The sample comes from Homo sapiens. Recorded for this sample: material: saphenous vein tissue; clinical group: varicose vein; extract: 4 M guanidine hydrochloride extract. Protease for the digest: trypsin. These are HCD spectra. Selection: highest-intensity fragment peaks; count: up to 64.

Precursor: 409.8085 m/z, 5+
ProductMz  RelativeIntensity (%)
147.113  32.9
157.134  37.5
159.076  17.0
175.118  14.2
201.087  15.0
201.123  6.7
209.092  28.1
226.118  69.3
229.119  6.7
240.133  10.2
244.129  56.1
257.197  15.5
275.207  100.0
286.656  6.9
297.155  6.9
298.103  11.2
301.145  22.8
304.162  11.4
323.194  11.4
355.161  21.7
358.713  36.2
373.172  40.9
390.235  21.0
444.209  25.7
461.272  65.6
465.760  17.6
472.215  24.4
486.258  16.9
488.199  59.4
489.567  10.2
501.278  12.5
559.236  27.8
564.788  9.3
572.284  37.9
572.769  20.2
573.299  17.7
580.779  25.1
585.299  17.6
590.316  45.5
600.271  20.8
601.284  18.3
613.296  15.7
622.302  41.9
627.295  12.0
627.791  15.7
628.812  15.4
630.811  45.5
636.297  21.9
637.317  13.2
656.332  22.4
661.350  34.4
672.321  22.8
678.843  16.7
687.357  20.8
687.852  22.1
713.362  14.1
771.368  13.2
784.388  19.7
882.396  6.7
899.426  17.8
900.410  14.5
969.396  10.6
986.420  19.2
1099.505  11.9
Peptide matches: {"LDKEN(+0.98)ALDRAEQAEADKK": "50%", "LDKEN(+0.98)AIDRAEQAEADKK": "50%"}
Explained peaks (top candidate):
275.207 y2
461.272 y4
488.199 int DKEN(+0.98)
590.316 y5
630.811 y11++
622.302 y11-NH3++
373.172 int DKE
661.350 y6
147.113 y1
444.209 int KEN(+0.98)A
472.215 int DRAE
301.145 b5++
672.321 b6
687.852 y12++ isotope
355.161 int DKE-H2O
390.235 y3
687.357 y12++
601.284 b5
573.299 y10++
486.258 b4
678.843 y12-NH3++
257.197 y2-H2O
628.812 b11++
564.788 y10-NH3++
286.656 y5-H2O++
201.123 a2
229.119 b2